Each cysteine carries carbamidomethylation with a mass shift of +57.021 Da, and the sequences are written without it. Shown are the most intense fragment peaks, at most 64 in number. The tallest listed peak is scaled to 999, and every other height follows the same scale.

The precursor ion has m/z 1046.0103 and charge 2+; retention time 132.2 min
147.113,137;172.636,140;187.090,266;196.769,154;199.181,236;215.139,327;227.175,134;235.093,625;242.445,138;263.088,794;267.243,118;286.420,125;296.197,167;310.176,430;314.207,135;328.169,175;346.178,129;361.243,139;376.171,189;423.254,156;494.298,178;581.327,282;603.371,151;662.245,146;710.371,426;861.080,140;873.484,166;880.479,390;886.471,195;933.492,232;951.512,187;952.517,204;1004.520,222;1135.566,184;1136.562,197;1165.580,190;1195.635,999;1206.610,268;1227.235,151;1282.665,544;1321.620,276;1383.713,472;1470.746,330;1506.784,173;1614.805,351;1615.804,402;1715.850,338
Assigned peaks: y1 = 147.113, internal LT = 215.139, a2 = 235.093, b2 = 263.088, y2 = 310.176, internal MLT-H2O = 328.169, internal MLT = 346.178, b3 = 376.171, y4 = 494.298, y5 = 581.327, y6 = 710.371, y8 = 880.479, y9 = 951.512, y9 isotope = 952.517, y11 = 1195.635, y12 = 1282.665, y13 = 1383.713, y14 = 1470.746, y16 = 1614.805, y16 isotope = 1615.804, y17 = 1715.850
Assignment: MMLTGSSTSPFAGIESAIYK, probability 0.99
Intensity explained: 63% | Protein match: Transmembrane protein 38B (tmem38b, A0A8C4GE83) | Precursor neutral mass: 2090.006 Da | Order not fixed by the main ion series: G5-S6, P10-F11, G13-I14, A17-I18

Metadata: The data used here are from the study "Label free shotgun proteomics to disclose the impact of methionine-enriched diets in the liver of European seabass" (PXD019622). Taxon: Dicentrarchus labrax. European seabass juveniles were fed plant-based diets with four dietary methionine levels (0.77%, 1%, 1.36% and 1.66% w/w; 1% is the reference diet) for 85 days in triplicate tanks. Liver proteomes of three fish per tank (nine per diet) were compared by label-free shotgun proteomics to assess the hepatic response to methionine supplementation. Conditions of this sample: material: liver; time: 85 days of feeding. The digesting enzyme was trypsin. The experiment used Q Exactive as its mass spectrometer.